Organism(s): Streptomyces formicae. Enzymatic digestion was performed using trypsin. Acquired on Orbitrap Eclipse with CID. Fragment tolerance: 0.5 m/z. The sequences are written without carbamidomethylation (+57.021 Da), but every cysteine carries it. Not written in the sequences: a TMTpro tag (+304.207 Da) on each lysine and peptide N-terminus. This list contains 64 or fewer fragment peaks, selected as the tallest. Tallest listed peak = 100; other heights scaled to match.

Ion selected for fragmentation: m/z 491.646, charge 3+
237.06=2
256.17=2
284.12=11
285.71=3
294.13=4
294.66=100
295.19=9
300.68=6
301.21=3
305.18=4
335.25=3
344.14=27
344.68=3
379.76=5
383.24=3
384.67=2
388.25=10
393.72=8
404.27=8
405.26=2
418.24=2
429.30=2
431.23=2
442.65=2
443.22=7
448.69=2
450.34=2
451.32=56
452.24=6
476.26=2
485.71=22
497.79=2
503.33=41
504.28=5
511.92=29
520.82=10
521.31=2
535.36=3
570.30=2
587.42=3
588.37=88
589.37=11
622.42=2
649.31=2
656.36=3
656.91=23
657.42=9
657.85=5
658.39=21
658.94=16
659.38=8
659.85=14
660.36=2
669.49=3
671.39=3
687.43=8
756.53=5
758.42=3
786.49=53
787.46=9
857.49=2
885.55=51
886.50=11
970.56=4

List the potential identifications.
VVPWVHK
Reliability: firm
Other possibilities: n/a

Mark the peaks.
294.66 y2^2; 344.14 y3^2; 393.72 b4^2; 404.27 b1; 405.26 b1 M+1; 451.32 y1; 452.24 y1 M+1; 503.33 b2; 504.28 b2 M+1; 511.92 b6^2; 535.36 y6^2; 588.37 y2; 589.37 y2 M+1; 687.43 y3; 786.49 b4; 787.46 b4 M+1; 885.55 b5; 886.50 b5 M+1; 970.56 y5

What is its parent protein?
Trehalase (KY5_1677, A0A291Q5C8), residues 132 to 138; number of other genes with the same peptide: 1.